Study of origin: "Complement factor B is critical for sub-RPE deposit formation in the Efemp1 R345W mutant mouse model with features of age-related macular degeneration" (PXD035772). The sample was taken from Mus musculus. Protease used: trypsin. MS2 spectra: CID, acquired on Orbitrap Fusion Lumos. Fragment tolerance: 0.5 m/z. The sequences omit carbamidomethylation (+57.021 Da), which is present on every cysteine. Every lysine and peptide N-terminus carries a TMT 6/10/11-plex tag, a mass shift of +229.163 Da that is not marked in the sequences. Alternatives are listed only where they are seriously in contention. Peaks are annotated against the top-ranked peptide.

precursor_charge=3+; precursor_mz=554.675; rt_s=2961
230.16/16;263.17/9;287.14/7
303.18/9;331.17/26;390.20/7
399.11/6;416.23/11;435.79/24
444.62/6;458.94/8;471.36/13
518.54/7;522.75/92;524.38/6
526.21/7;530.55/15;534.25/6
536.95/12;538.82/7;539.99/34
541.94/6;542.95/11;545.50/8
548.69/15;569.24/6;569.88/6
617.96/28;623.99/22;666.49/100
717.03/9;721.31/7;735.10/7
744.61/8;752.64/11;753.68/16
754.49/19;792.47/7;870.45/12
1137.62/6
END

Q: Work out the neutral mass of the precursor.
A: It comes to 1661.003 Da, via (m/z − 1.00728) × 3.

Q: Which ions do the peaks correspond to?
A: 666.49 = y11++ | 617.96 = y10++ | 331.17 = b1+ | 435.79 = y6++ | 623.99 = b8++ | 548.69 = parent-H2O+++ | 471.36 = y7++ | 870.45 = y6+ | 416.23 = y4+ | 263.17 = b3++ | 303.18 = a1+ | 744.61 = b11++ | 721.31 = b5+ | 792.47 = b6+ | 1137.62 = y9+ | 569.24 = y9++ | 444.62 = y11+++ | 399.11 = y4-NH3+

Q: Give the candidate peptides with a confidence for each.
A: TPPPVAPKPGSR
Est. probability: 99%
Other possibilities: none close

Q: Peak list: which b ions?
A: b1, b3, b5, b6, b8 and b11.